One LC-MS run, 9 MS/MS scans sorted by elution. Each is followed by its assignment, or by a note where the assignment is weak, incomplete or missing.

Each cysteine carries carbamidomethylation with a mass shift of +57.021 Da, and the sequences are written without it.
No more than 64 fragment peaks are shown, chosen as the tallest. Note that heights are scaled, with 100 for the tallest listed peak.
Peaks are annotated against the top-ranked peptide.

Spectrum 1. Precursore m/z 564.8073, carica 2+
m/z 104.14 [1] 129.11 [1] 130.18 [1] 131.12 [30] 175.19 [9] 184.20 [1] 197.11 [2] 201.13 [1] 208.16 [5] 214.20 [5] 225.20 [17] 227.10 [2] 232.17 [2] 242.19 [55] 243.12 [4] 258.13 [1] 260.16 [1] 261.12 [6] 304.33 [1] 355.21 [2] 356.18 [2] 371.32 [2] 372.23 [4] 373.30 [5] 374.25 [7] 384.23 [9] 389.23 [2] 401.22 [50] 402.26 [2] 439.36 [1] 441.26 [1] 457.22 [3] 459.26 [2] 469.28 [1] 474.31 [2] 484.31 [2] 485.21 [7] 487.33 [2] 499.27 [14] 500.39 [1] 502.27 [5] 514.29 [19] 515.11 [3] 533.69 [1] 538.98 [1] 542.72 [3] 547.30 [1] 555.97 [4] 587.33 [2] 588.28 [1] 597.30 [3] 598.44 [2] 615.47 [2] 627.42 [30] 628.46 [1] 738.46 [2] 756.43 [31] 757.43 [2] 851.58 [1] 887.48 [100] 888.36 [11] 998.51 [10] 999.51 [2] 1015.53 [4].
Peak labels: 175.19 (y1), 401.22 (y3), 514.29 (y4), 627.42 (y5), 756.43 (y6), 887.48 (y7), 1015.53 (y8), 242.19 (b2), 373.30 (b3), 502.27 (b4), 615.47 (b5), 384.23 (y3-NH3), 738.46 (y6-H2O), 998.51 (y8-NH3), 499.27 (y8-H2O 2+), 225.20 (b2-NH3), 356.18 (b3-NH3), 484.31 (b4-H2O), 485.21 (b4-NH3), 597.30 (b5-H2O), 214.20 (a2), 555.97 (prec-H2O 2+), 402.26 (y3 isotope), 515.11 (y4 isotope), 628.46 (y5 isotope), 757.43 (y6 isotope), 888.36 (y7 isotope), 999.51 (y8-NH3 isotope)
Peptide candidates:
1. LQMELLPER [50%]
2. LQMELIPER [50%]
Observed mass: 1127.600 Da

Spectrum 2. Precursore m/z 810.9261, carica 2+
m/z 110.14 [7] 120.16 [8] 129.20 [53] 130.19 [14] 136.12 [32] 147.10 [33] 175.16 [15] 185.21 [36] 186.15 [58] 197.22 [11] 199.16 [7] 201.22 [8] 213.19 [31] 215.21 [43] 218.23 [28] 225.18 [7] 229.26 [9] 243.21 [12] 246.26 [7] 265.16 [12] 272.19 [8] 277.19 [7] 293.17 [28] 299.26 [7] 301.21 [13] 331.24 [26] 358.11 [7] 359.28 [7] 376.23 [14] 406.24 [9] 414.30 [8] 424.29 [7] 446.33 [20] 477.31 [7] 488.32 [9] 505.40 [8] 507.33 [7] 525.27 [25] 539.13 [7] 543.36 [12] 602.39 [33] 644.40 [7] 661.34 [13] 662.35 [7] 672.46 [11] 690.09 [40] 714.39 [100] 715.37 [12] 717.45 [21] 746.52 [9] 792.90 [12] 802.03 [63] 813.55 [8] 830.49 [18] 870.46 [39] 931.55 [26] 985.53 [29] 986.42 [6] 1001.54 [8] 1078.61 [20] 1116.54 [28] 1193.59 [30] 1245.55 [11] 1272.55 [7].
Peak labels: 147.10 (y1), 218.23 (y2), 331.24 (y3), 446.33 (y4), 602.39 (y6), 717.45 (y7), 359.28 (y7 2+), 830.49 (y8), 931.55 (y9), 1078.61 (y10), 1193.59 (y11), 661.34 (y12 2+), 690.09 (y13 2+), 746.52 (y14 2+), 243.21 (b2), 543.36 (b5), 129.20 (y1-H2O), 201.22 (y2-NH3), 813.55 (y8-NH3), 225.18 (b2-H2O), 525.27 (b5-H2O), 672.46 (b6-H2O), 1001.54 (b9-H2O), 1272.55 (b12-H2O), 215.21 (a2), 272.19 (a3), 802.03 (prec-H2O 2+), 120.16 (immonium F)
Peptide candidates:
1. EIGKDFTLDGVDLAK [99%]
Calculated monoisotopic mass: 1619.8407 Da | Precursor mass error: -1.9 ppm | Observed mass: 1619.838 Da | Residues whose order the peaks leave open: G10-V11

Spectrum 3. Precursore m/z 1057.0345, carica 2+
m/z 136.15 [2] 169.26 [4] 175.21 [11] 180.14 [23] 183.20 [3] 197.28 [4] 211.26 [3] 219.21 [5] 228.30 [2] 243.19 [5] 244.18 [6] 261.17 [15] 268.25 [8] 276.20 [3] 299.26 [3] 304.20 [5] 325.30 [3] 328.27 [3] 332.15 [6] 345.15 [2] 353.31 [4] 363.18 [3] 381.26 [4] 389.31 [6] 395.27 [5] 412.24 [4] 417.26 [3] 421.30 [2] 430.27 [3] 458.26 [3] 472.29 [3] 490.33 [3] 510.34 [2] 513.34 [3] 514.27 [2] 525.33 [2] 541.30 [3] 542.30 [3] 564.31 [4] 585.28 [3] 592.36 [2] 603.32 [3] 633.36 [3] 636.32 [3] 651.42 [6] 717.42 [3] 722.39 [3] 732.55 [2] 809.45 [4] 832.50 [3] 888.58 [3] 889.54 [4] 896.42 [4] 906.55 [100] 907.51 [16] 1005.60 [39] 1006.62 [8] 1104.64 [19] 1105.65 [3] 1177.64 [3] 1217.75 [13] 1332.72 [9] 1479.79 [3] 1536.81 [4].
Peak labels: 175.21 (y1), 417.26 (y3), 564.31 (y4), 651.42 (y5), 722.39 (y6), 809.45 (y7), 906.55 (y8), 1005.60 (y9), 1104.64 (y10), 1217.75 (y11), 1332.72 (y12), 1479.79 (y13), 1536.81 (y14), 261.17 (b2), 332.15 (b3), 389.31 (b4), 896.42 (b9), 633.36 (y5-H2O), 888.58 (y8-H2O), 889.54 (y8-NH3), 243.19 (b2-H2O), 244.18 (b2-NH3), 458.26 (b5-H2O), 907.51 (y8 isotope), 1006.62 (y9 isotope), 1105.65 (y10 isotope)
Peptide candidates:
1. LM[Oxidation]AGSTGFDLVVPSASFLER [99%]
Calculated monoisotopic mass: 2112.0561 Da | Precursor mass error: -0.8 ppm | Observed mass: 2112.054 Da | Residues whose order the peaks leave open: L1-M2, S5-T6, L18-E19

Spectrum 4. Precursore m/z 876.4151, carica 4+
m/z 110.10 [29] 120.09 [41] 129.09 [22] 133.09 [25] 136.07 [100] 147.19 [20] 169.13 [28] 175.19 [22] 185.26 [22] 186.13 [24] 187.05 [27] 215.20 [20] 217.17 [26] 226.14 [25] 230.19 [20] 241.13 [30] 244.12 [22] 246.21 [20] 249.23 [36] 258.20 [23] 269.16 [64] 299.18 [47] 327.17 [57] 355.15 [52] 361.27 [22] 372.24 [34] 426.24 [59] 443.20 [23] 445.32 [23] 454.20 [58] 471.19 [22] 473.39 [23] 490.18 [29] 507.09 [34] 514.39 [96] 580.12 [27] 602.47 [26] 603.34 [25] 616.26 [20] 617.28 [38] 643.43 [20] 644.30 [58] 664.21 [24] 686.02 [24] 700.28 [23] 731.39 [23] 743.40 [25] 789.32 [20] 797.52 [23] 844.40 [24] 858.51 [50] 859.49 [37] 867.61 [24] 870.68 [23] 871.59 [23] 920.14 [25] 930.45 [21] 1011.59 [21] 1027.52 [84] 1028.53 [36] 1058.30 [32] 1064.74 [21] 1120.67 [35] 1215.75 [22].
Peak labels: 147.19 (y1), 473.39 (y4), 602.47 (y5), 731.39 (y6), 930.45 (y9), 1027.52 (y10), 514.39 (y10 2+), 1058.30 (y19 2+), 1215.75 (y22 2+), 258.20 (b2), 372.24 (b3), 471.19 (b4), 797.52 (b6), 129.09 (y1-H2O), 241.13 (b2-NH3), 355.15 (b3-NH3), 454.20 (b4-NH3), 616.26 (b5-H2O), 617.28 (b5-NH3), 230.19 (a2), 110.10 (immonium H), 136.07 (immonium Y), 1028.53 (y10 isotope)
Peptide candidates:
1. QENVYYYITTLNENYHMPAMPAGAEEGIRK [99%]
Calculated monoisotopic mass: 3501.6333 Da | Precursor mass error: -0.6 ppm | Observed mass: 3501.631 Da | Residues whose order the peaks leave open: Q1-E2, Y7-I8, T9-L11, N12-M20, A22-A24, G27-R29

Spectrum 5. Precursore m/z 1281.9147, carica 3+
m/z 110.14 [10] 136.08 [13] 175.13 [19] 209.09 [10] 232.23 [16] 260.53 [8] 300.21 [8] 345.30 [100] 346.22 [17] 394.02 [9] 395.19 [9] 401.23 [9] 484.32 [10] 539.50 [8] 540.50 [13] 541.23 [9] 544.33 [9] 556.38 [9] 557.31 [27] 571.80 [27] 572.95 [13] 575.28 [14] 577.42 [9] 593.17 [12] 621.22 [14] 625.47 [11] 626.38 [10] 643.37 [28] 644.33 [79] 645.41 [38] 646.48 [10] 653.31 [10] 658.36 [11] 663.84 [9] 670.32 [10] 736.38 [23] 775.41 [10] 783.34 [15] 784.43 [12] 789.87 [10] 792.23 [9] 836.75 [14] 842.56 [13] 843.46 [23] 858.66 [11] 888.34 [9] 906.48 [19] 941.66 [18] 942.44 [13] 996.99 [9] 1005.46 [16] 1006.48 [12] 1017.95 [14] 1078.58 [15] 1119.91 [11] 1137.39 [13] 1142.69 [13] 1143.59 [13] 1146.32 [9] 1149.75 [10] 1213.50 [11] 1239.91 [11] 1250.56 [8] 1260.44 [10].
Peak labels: 175.13 (y1), 232.23 (y2), 345.30 (y3), 557.31 (y5), 644.33 (y6), 906.48 (y8), 1005.46 (y9), 1142.69 (y10), 571.80 (y10 2+), 1213.50 (y11), 663.84 (y12 2+), 394.02 (b3), 621.22 (b5), 736.38 (b6), 1137.39 (b9), 1250.56 (b10), 1146.32 (b20 2+), 888.34 (y8-H2O), 110.14 (immonium H), 136.08 (immonium Y), 645.41 (y6 isotope), 1006.48 (y9 isotope)
Peptide candidates:
1. YDDNLDYTHIGHDISCNLGSLNIAHVM[Oxidation]DSPDIGR [99%]
Calculated monoisotopic mass: 3842.7265 Da | Precursor mass error: -1.1 ppm | Observed mass: 3842.722 Da | Residues whose order the peaks leave open: Y1-D3, N4-L5, Y7-H9, G11-S20, L21-N22, M27-D28, P30-D31

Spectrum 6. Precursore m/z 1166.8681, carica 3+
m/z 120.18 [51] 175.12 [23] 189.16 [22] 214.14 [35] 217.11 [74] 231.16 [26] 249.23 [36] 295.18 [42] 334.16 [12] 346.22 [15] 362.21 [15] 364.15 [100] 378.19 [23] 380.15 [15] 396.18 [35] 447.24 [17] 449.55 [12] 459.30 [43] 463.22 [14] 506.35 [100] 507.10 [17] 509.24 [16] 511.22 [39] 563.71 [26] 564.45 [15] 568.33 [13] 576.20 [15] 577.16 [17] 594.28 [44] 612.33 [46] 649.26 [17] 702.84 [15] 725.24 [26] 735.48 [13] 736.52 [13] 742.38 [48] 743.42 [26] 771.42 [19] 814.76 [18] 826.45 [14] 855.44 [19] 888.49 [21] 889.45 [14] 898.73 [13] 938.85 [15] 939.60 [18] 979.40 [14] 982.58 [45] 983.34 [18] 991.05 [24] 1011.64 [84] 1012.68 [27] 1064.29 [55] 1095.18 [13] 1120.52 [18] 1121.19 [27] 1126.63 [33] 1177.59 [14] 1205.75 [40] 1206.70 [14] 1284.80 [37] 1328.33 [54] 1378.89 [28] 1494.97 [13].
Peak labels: 175.12 (y1), 459.30 (y4), 742.38 (y7), 1011.64 (y9), 506.35 (y9 2+), 1126.63 (y10), 702.84 (y12 2+), 771.42 (y13 2+), 888.49 (y15 2+), 938.85 (y16 2+), 982.58 (y17 2+), 1064.29 (y18 2+), 1205.75 (y21 2+), 1284.80 (y23 2+), 1328.33 (y24 2+), 1378.89 (y25 2+), 1494.97 (y27 2+), 1095.18 (y29 3+), 217.11 (b2), 364.15 (b3), 511.22 (b4), 612.33 (b5), 979.40 (b18 2+), 346.22 (b3-H2O), 594.28 (b5-H2O), 189.16 (a2), 1120.52 (y19 2+ or b20-H2O 2+), 120.18 (immonium F), 743.42 (y7 isotope), 1012.68 (y9 isotope)
Peptide candidates:
1. SEFM[Oxidation]TMTSGTGLLYSTFSHYDDIRPGEVGQR [98%]
Calculated monoisotopic mass: 3497.5868 Da | Precursor mass error: -1.2 ppm | Observed mass: 3497.582 Da | Residues whose order the peaks leave open: S1-E2, G9-T10, G11-L13, F17-S18, Y20-D21, I23-R24, P25-E27, V28-Q30

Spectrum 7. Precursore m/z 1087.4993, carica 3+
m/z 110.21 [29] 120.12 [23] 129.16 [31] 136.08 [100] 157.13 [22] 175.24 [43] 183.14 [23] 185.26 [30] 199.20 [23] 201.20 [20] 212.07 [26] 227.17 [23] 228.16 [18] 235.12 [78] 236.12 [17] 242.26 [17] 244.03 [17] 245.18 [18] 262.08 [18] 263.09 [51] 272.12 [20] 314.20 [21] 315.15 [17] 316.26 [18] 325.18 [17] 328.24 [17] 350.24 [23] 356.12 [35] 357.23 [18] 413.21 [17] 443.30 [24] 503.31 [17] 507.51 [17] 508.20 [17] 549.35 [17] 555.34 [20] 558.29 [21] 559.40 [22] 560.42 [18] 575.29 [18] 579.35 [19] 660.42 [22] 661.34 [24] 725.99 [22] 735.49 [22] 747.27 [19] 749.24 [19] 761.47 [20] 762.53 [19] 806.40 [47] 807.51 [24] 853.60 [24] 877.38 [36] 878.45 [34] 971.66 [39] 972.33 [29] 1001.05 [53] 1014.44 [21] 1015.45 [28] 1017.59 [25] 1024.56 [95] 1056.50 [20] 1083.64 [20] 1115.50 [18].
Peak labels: 175.24 (y1), 575.29 (y5), 735.49 (y6), 806.40 (y7), 877.38 (y8), 1014.44 (y9), 1115.50 (y10), 660.42 (y12 2+), 725.99 (y13 2+), 761.47 (y14 2+), 853.60 (y16 2+), 1017.59 (y19 2+), 263.09 (b2), 350.24 (b3), 971.66 (b17 2+), 157.13 (y1-H2O), 245.18 (b2-H2O), 235.12 (a2), 508.20 (y14 3+ or y9 2+), 110.21 (immonium H), 120.12 (immonium F), 136.08 (immonium Y), 807.51 (y7 isotope)
Peptide candidates:
1. YVSPEEFDEMKAEALAMGFTHAACGPFVR [99%]
Calculated monoisotopic mass: 3259.4777 Da | Precursor mass error: -0.5 ppm | Observed mass: 3259.476 Da | Residues whose order the peaks leave open: Y1-V2, P4-M10, K11-E13, A14-L15, G18-F19, G25-V28

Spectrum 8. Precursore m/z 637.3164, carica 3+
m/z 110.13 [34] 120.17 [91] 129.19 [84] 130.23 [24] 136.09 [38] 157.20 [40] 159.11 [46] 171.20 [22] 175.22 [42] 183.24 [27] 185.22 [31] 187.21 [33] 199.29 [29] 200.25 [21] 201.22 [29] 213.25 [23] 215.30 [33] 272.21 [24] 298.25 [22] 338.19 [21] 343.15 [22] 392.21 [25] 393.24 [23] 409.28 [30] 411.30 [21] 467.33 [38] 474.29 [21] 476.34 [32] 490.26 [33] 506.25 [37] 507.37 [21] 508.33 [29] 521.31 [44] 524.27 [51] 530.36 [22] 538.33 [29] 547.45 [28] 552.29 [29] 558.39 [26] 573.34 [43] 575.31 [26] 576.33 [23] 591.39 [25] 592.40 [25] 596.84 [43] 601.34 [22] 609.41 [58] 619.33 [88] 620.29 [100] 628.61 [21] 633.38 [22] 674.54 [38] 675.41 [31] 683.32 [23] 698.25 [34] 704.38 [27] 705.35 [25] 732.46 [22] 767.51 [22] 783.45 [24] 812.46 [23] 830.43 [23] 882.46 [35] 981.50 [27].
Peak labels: 521.31 (y5), 620.29 (y6), 767.51 (y7), 882.46 (y8), 981.50 (y9), 683.32 (b7), 830.43 (b8), 129.19 (y1-H2O), 812.46 (b8-H2O), 120.17 (immonium F)
Peptide candidates:
1. QPDGTIAFVVDFVGADMK [90%]
Calculated monoisotopic mass: 1908.9292 Da | Precursor mass error: -0.9 ppm | Observed mass: 1908.927 Da | Residues whose order the peaks leave open: Q1-A7, G14-K18

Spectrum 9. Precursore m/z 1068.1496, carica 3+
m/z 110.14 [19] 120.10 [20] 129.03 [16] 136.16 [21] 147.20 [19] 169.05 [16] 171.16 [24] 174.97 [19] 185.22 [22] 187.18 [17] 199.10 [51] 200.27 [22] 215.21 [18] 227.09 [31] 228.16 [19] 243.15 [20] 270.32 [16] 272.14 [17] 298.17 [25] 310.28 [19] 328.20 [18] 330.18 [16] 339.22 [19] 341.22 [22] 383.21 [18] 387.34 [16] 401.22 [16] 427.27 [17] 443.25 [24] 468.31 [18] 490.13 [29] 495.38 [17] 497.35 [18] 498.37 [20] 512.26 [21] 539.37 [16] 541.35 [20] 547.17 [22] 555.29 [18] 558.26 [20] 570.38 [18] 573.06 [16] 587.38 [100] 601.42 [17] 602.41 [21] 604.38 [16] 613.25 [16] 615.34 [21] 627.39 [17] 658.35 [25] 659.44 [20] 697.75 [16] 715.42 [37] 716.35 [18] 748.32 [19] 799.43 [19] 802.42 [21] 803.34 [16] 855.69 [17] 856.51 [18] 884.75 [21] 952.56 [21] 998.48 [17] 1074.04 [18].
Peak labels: 587.38 (y5), 715.42 (y7), 802.42 (y8), 330.18 (b3), 199.10 (b2-H2O), 658.35 (y6 or b6), 120.10 (immonium F), 716.35 (y7 isotope)
Peptide candidates:
1. ESLNDVM[Oxidation]AELGMTEGFDVGLEM[Oxidation]SGAPPAFR [40%]
2. ESLNDVM[Oxidation]AELGM[Oxidation]TEGFDVGLEMSGAPPAFR [25%]
3. ESLNDVMAELGM[Oxidation]TEGFDVGLEM[Oxidation]SGAPPAFR [20%]
Observed mass: 3201.427 Da

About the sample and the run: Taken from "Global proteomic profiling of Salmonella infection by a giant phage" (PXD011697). The sample: organism: Salmonella enterica serovar Typhimurium; material: cells; medium: M9CA medium with glucose. The peptides result from digestion with trypsin. Acquired on Orbitrap Fusion Lumos. The fragment scans are low resolution (about ±0.5 m/z).